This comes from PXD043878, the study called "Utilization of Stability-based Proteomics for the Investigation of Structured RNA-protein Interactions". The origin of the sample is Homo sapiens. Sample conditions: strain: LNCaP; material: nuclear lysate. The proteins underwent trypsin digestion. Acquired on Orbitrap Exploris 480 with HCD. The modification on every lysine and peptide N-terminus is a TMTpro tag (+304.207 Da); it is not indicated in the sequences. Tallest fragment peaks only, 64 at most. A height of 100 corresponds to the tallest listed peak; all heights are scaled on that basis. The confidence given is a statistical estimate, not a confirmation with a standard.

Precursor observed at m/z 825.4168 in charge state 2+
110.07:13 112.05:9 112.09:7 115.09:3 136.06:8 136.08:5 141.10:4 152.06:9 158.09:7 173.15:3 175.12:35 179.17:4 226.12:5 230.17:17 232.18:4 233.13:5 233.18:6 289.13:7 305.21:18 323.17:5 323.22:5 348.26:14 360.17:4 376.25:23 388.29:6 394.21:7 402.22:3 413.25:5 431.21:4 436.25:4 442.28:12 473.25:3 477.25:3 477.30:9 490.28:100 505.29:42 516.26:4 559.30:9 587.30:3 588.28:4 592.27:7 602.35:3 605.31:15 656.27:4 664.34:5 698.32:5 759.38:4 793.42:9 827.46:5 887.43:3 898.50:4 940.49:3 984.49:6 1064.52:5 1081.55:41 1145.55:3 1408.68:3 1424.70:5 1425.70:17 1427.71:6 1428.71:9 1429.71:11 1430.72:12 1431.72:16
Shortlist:
* AEPPQAM(+15.99)N(+0.98)ALMR: 99%
Precursor mass error: -2.9 ppm
Share of listed intensity explained: 60%
Cleavages seen: 8 of 11
Protein's organism: Homo sapiens
Peaks accounted for: [(175.12, "y1"), (490.28, "y4"), (605.31, "y5"), (1145.55, "y10"), (376.25, "b1"), (505.29, "b2"), (602.35, "b3"), (827.46, "b5"), (898.50, "b6"), (158.09, "y1-NH3"), (289.13, "y2-NH3"), (402.22, "y3-NH3"), (473.25, "y4-NH3"), (588.28, "y5-NH3"), (759.38, "y7-CH4SO"), (984.49, "y9-CH4SO"), (1081.55, "y10-CH4SO"), (348.26, "a1"), (477.30, "a2"), (793.42, "precursor-CH4SO 2+"), (226.12, "int. PQ"), (323.17, "int. PPQ"), (394.21, "int. PPQA"), (656.27, "int. PPQAM(+15.99)N(+0.98)"), (112.09, "immonium R-NH3"), (305.21, "cleaved tag")]